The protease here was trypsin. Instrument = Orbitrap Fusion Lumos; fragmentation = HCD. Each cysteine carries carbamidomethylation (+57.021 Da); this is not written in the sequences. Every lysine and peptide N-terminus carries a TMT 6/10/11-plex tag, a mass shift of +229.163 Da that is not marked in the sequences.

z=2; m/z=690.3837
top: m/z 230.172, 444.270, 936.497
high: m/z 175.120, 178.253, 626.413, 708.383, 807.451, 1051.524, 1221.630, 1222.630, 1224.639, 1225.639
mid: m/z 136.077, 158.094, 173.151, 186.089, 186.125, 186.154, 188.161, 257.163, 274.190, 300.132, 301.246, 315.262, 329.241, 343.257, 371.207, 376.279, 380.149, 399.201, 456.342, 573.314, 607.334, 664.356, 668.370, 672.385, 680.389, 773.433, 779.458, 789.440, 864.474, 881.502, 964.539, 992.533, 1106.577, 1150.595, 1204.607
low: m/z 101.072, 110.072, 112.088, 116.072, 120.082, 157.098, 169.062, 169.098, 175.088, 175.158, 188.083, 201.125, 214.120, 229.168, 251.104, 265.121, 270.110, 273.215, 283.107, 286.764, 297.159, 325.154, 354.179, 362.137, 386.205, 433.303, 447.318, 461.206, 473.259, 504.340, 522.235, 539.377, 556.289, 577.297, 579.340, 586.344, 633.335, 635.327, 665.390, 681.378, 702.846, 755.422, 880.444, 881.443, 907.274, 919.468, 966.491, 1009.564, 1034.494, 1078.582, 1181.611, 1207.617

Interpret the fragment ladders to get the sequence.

Precursor: m/z 690.3837; charge: 2+; neutral mass: 1378.753 Da.

y series | from C-terminus | start H2O + H+ (19.018):
y1 175.120: +156.102 = R
y2 274.190: +99.070 = V
y ion 573.314: +299.124 = unidentified residues
y ion 672.385: +99.071 = V
y ion 773.433: +101.048 = T
y ion 936.497: +163.064 = Y
y ion 1051.524: +115.027 = D
Taking the last y ion from MH+ leaves 328.24 = V with the terminal +229.16

Series: b; read from: N-terminus; start: a proton (1.007):
b1 329.241: +328.234 = V with the terminal +229.16
b2 444.270: +115.029 = D
b3 607.334: +163.064 = Y
b4 708.383: +101.049 = T
b5 807.451: +99.068 = V
b6 864.474: +57.023 = G
b7 992.533: +128.059 = Q
b8 1106.577: +114.044 = N
Step from the last b ion to MH+ less water: 255.17 = perhaps R + V (order unknown)

The peptide matched here is VDYTVGQNVR; its mass is calculated as 1378.741 Da.

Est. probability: 0.99
Peak assignments:
101.072,Imm-Q
112.088,Imm-R-NH3
136.077,Imm-Y
157.098,internal VG
158.094,y1-NH3
175.120,y1
186.089,internal GQ
186.125,internal NV-CO
201.125,internal TV
214.120,internal NV
230.172,tag ion
257.163,y2-NH3
265.121,internal YT
274.190,y2
300.132,internal GQN
301.246,a1
329.241,b1
362.137,internal DYT-H2O
371.207,y3-NH3
380.149,internal DYT
386.205,internal TVGQ
399.201,internal VGQN
444.270,b2
556.289,y5-NH3
573.314,y5
579.340,a3
607.334,b3
672.385,y6
680.389,a4
681.378,p-H2O^2
708.383,b4
755.422,y7-H2O
773.433,y7
779.458,a5
789.440,b5-H2O
807.451,b5
864.474,b6
919.468,y8-NH3
936.497,y8
964.539,a7
992.533,b7
1034.494,y9-NH3
1051.524,y9
1078.582,a8
1106.577,b8